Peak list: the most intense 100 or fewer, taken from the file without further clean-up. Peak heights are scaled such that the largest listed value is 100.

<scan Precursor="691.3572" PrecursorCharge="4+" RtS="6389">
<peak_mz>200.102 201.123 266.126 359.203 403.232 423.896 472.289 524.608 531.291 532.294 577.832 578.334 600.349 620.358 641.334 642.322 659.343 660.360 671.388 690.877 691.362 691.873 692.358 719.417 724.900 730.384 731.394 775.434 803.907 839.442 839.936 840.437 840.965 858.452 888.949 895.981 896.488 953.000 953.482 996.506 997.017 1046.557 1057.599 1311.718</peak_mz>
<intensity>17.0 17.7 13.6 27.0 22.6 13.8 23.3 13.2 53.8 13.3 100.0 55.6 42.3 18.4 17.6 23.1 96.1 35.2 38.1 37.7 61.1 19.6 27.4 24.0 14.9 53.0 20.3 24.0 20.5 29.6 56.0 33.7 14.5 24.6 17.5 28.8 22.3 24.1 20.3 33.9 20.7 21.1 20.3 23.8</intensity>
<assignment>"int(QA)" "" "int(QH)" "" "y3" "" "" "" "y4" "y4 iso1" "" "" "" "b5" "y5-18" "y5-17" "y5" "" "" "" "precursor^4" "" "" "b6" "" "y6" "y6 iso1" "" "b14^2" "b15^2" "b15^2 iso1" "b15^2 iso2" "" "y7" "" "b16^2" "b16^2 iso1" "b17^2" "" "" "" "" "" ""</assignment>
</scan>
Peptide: LQHQLVSTEDALRDALNQAQQVER
Estimated probability: 90%
Matched intensity: 50%
Bond coverage: 10 of 23
Order taken from the database: L1-L5, S7-D14, V22-R24
Further peaks fit a co-eluting peptide: LDLERETIELVHTEPTNVAQLPSR/4 at m/z 690.87, with y3 359.203, y4 472.289, y5 600.349, y6 671.388, b11 1311.718

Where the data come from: organism=Mus musculus. Digest: trypsin. For these measurements the instrument was Orbitrap Exploris 480 and fragmentation was done by HCD.